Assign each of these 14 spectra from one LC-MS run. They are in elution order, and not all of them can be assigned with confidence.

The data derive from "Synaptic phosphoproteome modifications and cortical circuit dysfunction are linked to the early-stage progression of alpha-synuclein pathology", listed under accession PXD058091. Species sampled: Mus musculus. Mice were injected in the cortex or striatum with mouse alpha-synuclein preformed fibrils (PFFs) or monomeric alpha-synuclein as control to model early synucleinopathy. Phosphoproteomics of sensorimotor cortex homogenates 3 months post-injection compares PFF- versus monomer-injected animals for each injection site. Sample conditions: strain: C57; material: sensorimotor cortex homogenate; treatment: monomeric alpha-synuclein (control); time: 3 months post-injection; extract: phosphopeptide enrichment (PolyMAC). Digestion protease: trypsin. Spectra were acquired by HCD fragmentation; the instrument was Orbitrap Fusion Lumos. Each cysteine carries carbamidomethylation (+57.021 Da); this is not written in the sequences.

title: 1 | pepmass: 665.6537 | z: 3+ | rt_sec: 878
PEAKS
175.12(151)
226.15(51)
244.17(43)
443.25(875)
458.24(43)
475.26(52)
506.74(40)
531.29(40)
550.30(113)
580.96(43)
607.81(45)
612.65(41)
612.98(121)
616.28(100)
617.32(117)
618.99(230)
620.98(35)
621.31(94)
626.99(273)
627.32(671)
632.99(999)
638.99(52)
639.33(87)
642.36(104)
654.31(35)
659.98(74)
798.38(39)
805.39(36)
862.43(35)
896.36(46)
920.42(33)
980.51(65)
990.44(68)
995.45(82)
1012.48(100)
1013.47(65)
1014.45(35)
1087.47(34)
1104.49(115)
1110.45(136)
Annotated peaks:
175.12 y1
642.36 y5
443.25 y7^2
550.30 y9^2
607.81 y10^2
458.24 b4
896.36 b7
1110.45 b9
798.38 b7-H3PO4
1012.48 b9-H3PO4
506.74 b9-H3PO4^2
632.99 parent-H3PO4^3
659.98 parent-NH3^3
Best hit: ARTES[+79.9663]RDVDSRPEIQR
Chance of being right: 0.80
Close rivals: ART[+79.9663]ESRDVDSRPEIQR 0.10

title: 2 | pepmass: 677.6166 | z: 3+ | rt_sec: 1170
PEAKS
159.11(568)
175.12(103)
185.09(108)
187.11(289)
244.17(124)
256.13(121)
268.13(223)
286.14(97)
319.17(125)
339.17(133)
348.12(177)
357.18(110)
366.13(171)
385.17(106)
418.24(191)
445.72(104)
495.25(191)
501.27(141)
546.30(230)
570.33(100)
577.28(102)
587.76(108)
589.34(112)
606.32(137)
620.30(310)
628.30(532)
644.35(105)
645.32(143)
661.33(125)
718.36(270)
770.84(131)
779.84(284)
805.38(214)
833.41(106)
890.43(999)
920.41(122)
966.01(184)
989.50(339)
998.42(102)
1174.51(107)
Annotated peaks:
175.12 y1
319.17 y3
418.24 y4
546.30 y6
661.33 y7
805.38 y9
920.41 y10
187.11 b2
1174.51 y13-H3PO4
587.76 y13-H3PO4^2
779.84 y17-H3PO4^2
256.13 b3-H2O
357.18 b4-H2O
159.11 a2
268.13 int STP-H2O
286.14 int STP
385.17 int PSEA
Best hit: SVSTPSEAGS[+79.9663]QDSGDGAVGSR
Chance of being right: 0.95

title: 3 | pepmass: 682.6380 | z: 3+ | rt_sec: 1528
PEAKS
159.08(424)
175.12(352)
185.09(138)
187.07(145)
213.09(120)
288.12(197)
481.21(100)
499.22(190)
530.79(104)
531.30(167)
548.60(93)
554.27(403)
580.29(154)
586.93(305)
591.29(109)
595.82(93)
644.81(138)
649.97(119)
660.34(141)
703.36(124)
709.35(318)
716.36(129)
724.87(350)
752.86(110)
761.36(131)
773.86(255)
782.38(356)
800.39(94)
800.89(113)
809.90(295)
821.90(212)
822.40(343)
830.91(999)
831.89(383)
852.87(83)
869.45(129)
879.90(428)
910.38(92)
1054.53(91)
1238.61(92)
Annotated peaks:
175.12 y1
580.29 y9^2
644.81 y10^2
773.86 y12^2
879.90 y14^2
586.93 y14^3
159.08 b2
288.12 b3
531.30 y9-H3PO4^2
595.82 y10-H3PO4^2
660.34 y11-H3PO4^2
724.87 y12-H3PO4^2
782.38 y13-H3PO4^2
830.91 y14-H3PO4^2
185.09 int PD-CO
187.07 int GE
213.09 int PD
Best hit: TGEPDEEEGTFRS[+79.9663]SIRR
Chance of being right: 0.40
Close rivals: TGEPDEEEGTFRSS[+79.9663]IRR 0.40; TGEPDEEEGT[+79.9663]FRSSIRR 0.20

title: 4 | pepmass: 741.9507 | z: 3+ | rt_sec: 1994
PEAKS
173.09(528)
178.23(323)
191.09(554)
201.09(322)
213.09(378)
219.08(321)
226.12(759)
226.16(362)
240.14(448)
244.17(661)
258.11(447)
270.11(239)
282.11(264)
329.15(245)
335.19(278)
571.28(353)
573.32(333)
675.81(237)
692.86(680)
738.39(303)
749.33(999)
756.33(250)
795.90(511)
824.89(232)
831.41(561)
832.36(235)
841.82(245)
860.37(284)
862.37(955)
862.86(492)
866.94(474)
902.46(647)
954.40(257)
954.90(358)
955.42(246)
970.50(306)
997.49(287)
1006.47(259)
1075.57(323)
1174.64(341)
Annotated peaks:
335.19 y3
749.33 y7
1006.47 y9
756.33 y13^2
862.37 y15^2
219.08 b2
860.37 y8-H2O
954.40 y17-H3PO4^2
191.09 a2
954.90 y17-H3PO4^2 iso1
Best hit: SMS[+79.9663]DPDQDFDKEPDSDSTK
Chance of being right: 0.85

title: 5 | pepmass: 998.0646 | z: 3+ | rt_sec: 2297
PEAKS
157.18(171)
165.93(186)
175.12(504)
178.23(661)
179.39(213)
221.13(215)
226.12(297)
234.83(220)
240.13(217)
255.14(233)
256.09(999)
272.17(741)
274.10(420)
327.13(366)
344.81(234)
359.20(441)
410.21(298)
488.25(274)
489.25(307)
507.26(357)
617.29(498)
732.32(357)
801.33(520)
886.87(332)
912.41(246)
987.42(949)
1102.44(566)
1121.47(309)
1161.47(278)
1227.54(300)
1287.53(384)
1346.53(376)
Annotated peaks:
175.12 y1
272.17 y2
359.20 y3
488.25 y4
617.29 y5
732.32 y6
274.10 b3
255.14 y2-NH3
801.33 y7-H3PO4
987.42 y8-H3PO4
1102.44 y9-H3PO4
1346.53 y11-H3PO4
886.87 y16-H3PO4^2
256.09 b3-H2O
327.13 b4-H2O
226.12 int PQ
410.21 int PPQS
507.26 int PPPQS
Best hit: DGTAPPPQSPSSPGSGQDEDWS[+79.9663]DEESPR
Chance of being right: 0.90

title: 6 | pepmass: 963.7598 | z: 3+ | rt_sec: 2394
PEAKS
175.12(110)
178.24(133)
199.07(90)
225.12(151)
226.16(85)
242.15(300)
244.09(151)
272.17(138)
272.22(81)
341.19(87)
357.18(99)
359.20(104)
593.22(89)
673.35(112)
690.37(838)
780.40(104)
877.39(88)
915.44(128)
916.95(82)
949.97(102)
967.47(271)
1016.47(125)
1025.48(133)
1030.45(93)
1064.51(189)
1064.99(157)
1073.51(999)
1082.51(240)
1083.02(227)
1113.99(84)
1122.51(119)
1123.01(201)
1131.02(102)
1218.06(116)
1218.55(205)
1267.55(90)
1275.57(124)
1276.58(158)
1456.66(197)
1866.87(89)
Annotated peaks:
175.12 y1
272.17 y2
359.20 y3
690.37 y6
1016.47 y18^2
1122.51 y20^2
242.15 b2
357.18 b3
341.19 y3-H2O
673.35 y6-NH3
780.40 y14-H3PO4^2
916.95 y17-H3PO4^2
967.47 y18-H3PO4^2
1073.51 y20-H3PO4^2
1113.99 y20-NH3^2
1131.02 y21-H3PO4^2
1218.06 y23-H3PO4^2
1275.57 y24-H3PO4^2
225.12 b2-NH3
244.09 int QD
1123.01 y20^2 iso1
Best hit: LQDSSDPDTGSEEEVSSRLS[+79.9663]PPHSPR
Chance of being right: 0.65
Close rivals: LQDSSDPDTGSEEEVSS[+79.9663]RLSPPHSPR 0.10; LQDSSDPDTGSEEEVS[+79.9663]SRLSPPHSPR 0.10

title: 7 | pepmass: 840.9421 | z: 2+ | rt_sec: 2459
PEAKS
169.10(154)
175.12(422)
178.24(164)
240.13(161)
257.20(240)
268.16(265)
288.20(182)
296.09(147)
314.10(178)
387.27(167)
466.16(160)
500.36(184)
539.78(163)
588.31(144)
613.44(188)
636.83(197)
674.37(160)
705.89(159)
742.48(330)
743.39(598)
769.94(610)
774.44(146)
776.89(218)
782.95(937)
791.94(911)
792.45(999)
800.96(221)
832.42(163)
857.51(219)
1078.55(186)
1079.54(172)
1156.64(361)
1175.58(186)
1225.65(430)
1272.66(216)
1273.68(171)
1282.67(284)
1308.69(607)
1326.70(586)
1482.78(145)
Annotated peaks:
175.12 y1
288.20 y2
387.27 y3
500.36 y4
613.44 y5
742.48 y6
857.51 y7
1156.64 y10
776.89 y13^2
257.20 b2
1225.65 y11-H3PO4
1326.70 y12-H3PO4
791.94 parent-H3PO4^2
832.42 parent-NH3^2
792.45 parent-H3PO4^2 iso1
Best hit: KKTS[+79.9663]GNQDEILVIR
Chance of being right: 0.95

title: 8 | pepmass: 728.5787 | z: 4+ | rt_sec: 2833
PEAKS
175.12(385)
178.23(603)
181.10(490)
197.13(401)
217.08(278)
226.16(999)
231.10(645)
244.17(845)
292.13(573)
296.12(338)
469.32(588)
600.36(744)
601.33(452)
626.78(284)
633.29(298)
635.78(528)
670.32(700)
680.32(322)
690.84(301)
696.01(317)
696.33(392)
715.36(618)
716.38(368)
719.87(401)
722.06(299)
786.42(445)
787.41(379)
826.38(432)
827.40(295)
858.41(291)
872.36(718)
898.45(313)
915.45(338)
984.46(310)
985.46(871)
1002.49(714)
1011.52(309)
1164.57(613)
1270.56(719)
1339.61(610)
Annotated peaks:
244.17 y2
469.32 y4
600.36 y5
786.42 y7
915.45 y8
1002.49 b9
226.16 y2-H2O
898.45 y8-NH3
1339.61 y12-H3PO4
670.32 y12-H3PO4^2
872.36 b8-NH3
984.46 b9-H2O
985.46 b9-NH3
Best hit: QADSETKEIITEEPS[+79.9663]EEEADMPKPK
Chance of being right: 0.85

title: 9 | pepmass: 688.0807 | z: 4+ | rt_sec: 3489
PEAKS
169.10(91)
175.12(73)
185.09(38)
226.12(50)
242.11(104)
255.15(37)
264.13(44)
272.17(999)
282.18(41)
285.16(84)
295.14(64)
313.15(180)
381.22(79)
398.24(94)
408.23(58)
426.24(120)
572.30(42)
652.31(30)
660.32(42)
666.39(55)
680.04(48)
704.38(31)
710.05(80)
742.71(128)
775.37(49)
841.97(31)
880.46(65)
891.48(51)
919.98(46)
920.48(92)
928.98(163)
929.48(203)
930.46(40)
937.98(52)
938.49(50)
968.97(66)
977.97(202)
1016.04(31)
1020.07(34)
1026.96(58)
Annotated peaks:
175.12 y1
272.17 y2
775.37 y20^3
242.11 b3
313.15 b4
426.24 b5
255.15 y2-NH3
295.14 b4-H2O
408.23 b5-H2O
285.16 a4
398.24 a5
169.10 int PA
185.09 int PS
226.12 int GPA
282.18 int PAL
Best hit: SGPALPPEGTLARS[+79.9663]PSIDS[+79.9663]IQKDPR
Chance of being right: 0.20
Close rivals: SGPALPPEGTLARS[+79.9663]PS[+79.9663]IDSIQKDPR 0.20; SGPALPPEGT[+79.9663]LARS[+79.9663]PSIDSIQKDPR 0.10; SGPALPPEGTLARSPS[+79.9663]IDS[+79.9663]IQKDPR 0.05

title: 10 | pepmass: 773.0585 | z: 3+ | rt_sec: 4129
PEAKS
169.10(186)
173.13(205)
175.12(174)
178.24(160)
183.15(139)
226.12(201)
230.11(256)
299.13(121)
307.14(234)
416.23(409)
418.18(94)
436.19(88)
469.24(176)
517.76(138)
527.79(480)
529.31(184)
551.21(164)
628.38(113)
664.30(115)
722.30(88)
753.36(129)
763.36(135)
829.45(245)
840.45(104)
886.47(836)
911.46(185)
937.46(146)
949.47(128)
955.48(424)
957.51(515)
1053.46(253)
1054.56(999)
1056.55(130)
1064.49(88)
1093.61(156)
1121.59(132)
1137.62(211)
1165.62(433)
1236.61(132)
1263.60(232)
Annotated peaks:
175.12 y1
416.23 y4
529.31 y5
628.38 y6
829.45 y9
886.47 y10
957.51 y11
1054.56 y12
527.79 y12^2
1053.46 b9
1263.60 b11
840.45 b8-H3PO4
955.48 b9-H3PO4
1165.62 b11-H3PO4
169.10 int PA
226.12 int PAG
Best hit: LRLEAS[+79.9663]TSDPLPAGGGSVLPGSR
Chance of being right: 0.45
Close rivals: LRLEASTS[+79.9663]DPLPAGGGSVLPGSR 0.25; LRLEAST[+79.9663]SDPLPAGGGSVLPGSR 0.20

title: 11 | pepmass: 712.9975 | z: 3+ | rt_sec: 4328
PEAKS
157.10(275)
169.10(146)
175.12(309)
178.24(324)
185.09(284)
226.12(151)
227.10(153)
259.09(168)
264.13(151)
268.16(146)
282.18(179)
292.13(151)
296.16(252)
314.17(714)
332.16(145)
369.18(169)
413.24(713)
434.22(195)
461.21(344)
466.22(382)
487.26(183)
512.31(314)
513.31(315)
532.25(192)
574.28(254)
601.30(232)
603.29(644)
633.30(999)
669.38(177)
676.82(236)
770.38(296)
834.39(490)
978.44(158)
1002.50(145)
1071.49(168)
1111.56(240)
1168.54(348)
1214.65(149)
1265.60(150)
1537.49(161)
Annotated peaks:
175.12 y1
834.39 y7
466.22 y8^2
185.09 b2
332.16 b3
461.21 b4
770.38 y7-CH4SO
434.22 y8-CH4SO^2
1071.49 y10-H3PO4
1168.54 y11-H3PO4
1265.60 y12-H3PO4
633.30 y12-H3PO4^2
676.82 y13-H3PO4^2
157.10 a2
487.26 int PFEI
Best hit: SPFEIISPPAS[+79.9663]PPEM[+15.9949]TGQR
Chance of being right: 0.99

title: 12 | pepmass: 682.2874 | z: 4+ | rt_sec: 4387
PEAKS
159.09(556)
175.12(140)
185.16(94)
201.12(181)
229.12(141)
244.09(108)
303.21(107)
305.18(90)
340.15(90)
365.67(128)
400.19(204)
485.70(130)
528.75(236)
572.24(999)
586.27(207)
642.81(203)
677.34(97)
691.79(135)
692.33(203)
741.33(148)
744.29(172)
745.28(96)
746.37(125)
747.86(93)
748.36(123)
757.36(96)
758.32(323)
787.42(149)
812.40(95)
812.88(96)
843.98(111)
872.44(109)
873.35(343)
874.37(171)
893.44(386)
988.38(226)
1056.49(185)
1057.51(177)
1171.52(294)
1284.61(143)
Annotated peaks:
305.18 y3
677.34 y6
691.79 y11^2
741.33 y12^2
400.19 b4
572.24 b6
758.32 b7
873.35 b8
988.38 b9
201.12 y2-NH3
746.37 y7-H3PO4
893.44 y8-H3PO4
1056.49 y9-H3PO4
528.75 y9-H3PO4^2
1171.52 y10-H3PO4
586.27 y10-H3PO4^2
1284.61 y11-H3PO4
642.81 y11-H3PO4^2
692.33 y12-H3PO4^2
229.12 int EV
244.09 int DQ
159.09 immonium W
Best hit: GRADGDWDDQEVLDYFS[+79.9663]DKESAK
Chance of being right: 0.98

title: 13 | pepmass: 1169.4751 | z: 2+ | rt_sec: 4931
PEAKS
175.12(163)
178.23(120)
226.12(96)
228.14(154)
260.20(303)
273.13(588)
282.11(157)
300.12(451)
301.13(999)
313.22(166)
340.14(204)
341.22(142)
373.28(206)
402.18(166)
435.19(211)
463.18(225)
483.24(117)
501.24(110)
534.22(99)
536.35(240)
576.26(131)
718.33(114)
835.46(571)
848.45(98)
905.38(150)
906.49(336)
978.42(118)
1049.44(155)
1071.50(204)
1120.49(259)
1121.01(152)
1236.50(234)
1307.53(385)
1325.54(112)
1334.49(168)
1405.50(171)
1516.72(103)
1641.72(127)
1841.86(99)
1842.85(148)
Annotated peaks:
260.20 y2
373.28 y3
536.35 y4
835.46 y7
906.49 y8
301.13 b2
402.18 b3
501.24 b4
483.24 b4-H2O
905.38 b8-H3PO4
273.13 a2
1120.49 parent-H3PO4^2
282.11 int PSD-H2O
300.12 int PSD
463.18 int PSDY
576.26 int PSDYI
Best hit: HYTVGS[+79.9663]YDS[+79.9663]FDAPSDYIIK
Chance of being right: 0.90
Close rivals: HYTVGS[+79.9663]Y[+79.9663]DSFDAPSDYIIK 0.05

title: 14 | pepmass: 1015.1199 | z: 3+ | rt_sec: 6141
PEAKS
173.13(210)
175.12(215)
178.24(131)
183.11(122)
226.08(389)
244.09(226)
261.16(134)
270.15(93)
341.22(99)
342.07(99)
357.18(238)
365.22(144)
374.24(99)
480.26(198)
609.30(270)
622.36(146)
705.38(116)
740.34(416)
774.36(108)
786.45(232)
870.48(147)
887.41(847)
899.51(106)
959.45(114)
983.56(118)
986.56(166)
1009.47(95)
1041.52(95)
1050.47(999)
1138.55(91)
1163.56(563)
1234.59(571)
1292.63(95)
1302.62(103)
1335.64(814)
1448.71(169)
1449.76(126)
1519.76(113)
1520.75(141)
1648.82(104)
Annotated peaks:
175.12 y1
480.26 y4
609.30 y5
740.34 y6
887.41 y7
1050.47 y8
1163.56 y9
1234.59 y10
1335.64 y11
1519.76 y13
1648.82 y14
342.07 b3
244.09 b3-H3PO4
357.18 b4-H3PO4
1520.75 y13 iso1
Best hit: SSS[+79.9663]ISS[+79.9663]IDKDSKEAITALYFMESFAR
Chance of being right: 0.15
Close rivals: SSS[+79.9663]ISSIDKDS[+79.9663]KEAITALYFMESFAR 0.10; S[+79.9663]SSISS[+79.9663]IDKDSKEAITALYFMESFAR 0.10; S[+79.9663]SSISSIDKDS[+79.9663]KEAITALYFMESFAR 0.10